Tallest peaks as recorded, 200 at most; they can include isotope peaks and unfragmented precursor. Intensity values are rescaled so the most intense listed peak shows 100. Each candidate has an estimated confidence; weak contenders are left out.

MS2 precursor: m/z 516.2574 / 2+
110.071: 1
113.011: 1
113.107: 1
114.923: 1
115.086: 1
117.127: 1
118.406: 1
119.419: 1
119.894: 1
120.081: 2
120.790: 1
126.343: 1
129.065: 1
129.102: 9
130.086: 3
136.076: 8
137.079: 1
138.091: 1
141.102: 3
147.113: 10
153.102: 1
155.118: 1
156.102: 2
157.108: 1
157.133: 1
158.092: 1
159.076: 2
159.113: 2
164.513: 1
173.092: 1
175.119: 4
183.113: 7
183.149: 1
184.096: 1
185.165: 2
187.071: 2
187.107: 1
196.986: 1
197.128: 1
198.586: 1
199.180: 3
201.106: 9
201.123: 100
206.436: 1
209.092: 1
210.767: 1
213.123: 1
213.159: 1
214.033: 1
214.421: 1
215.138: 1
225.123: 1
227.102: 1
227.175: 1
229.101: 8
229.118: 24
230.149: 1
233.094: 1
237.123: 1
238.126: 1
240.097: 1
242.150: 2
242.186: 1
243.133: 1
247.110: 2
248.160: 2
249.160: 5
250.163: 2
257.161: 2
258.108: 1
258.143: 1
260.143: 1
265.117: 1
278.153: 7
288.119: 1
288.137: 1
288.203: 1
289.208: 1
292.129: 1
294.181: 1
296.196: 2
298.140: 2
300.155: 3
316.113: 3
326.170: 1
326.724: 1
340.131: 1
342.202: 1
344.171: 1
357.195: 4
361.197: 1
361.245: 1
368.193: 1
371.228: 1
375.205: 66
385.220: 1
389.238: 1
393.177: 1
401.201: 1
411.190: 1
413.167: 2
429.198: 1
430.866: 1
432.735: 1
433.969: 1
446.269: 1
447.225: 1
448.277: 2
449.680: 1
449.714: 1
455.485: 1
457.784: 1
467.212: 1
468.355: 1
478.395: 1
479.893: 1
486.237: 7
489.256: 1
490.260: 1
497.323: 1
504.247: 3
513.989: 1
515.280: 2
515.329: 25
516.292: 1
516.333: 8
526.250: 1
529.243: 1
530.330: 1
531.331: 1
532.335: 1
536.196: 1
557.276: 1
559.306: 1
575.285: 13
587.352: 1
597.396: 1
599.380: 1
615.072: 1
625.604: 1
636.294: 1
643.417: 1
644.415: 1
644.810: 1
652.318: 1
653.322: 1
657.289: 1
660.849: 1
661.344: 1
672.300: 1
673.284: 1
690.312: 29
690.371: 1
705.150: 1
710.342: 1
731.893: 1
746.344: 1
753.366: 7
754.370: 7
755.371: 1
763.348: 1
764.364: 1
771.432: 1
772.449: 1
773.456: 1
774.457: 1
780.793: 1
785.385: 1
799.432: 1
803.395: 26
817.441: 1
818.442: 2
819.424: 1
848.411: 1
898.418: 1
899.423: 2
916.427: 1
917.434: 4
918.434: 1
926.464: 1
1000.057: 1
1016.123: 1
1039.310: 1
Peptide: DLLDAEPMK
Certainty: 0.99
Other contenders: n/a
Mods: none | Elemental formula: C44H74N10O16S | Error: -0.2 ppm | Share of listed intensity explained: 65% | Bonds covered: 7 of 8 | Taxon: Homo sapiens | Precursor neutral mass: 1030.500 Da | Stretches of unproven order: D1-L2
Ions assigned:
ion	m/z
y1-H2O+	129.102
y1-NH3+	130.086
y1+	147.113
internal DA-CO	159.076
internal DA	187.071
internal LL-CO	199.180
internal PM-CO	201.106
a2+	201.123
internal EP-H2O	209.092
internal EP	227.102
internal LL	227.175
internal PM	229.101
b2+	229.118
y2-H2O+	260.143
y2+	278.153
internal AEP	298.140
internal LDA	300.155
internal DAE	316.113
b3+	342.202
y3-H2O+	357.195
y3+	375.205
internal DAEP	413.167
internal LDAE	429.198
y4-H2O+	486.237
y4+	504.247
y5-H2O+	557.276
y5+	575.285
y6-H2O+	672.300
y6-NH3+	673.284
y6+	690.312
y7-H2O+	785.385
y7+	803.395

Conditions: Sample species: Homo sapiens. Sample conditions: clinical group: histologically normal; time: adult; material: testis; extract: basic reversed-phase peptide fractionation; method: basic reversed-phase fractionation, LTQ Orbitrap Elite; fraction: 20. Protein cleavage by trypsin. Fragmentation used: HCD.